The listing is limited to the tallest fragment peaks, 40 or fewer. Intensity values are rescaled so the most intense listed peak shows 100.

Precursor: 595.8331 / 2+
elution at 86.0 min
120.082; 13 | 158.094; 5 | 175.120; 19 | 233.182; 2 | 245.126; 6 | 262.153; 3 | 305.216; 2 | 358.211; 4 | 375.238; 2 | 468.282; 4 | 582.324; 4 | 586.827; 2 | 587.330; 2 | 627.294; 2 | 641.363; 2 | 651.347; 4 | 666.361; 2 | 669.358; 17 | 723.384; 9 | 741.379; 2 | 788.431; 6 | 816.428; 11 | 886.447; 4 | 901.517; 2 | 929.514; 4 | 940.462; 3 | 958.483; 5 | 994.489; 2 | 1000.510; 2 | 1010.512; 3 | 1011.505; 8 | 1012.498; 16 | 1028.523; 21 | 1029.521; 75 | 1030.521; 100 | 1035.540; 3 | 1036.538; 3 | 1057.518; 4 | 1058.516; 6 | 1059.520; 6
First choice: (+304.21)-YGGSFLSR
Reliability: 0.99
Close rivals: none close
Mods: a TMTpro tag on the N-terminus | Formula: C48[13C]7H84N12[15N]2O15 | Explained intensity: 32% | Backbone bonds with an ion: 7 of 7 | Protein's organism: Mus musculus | Residues whose order the peaks leave open: none
Fragment assignments:
* 120.082 = immonium F
* 158.094 = y(1)-NH3+
* 175.120 = y(1)+
* 245.126 = y(2)-NH3+
* 262.153 = y(2)+
* 305.216 = whole tag
* 358.211 = y(3)-NH3+
* 375.238 = y(3)+
* 468.282 = b(1)+
* 582.324 = b(3)+
* 586.827 = parent-H2O++
* 587.330 = parent-H2O++ 13C
* 641.363 = a(4)+
* 651.347 = b(4)-H2O+
* 666.361 = y(6)+
* 669.358 = b(4)+
* 723.384 = y(7)+
* 788.431 = a(5)+
* 816.428 = b(5)+
* 901.517 = a(6)+
* 929.514 = b(6)+

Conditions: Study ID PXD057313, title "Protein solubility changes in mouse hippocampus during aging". Sample organism: Mus musculus. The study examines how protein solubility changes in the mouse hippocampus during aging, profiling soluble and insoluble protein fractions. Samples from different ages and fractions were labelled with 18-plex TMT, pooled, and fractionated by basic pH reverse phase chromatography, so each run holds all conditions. Experimental condition: run type: fraction series; material: hippocampus; fraction: 6. For digestion, trypsin was used. Instrument: Orbitrap Exploris 480, HCD.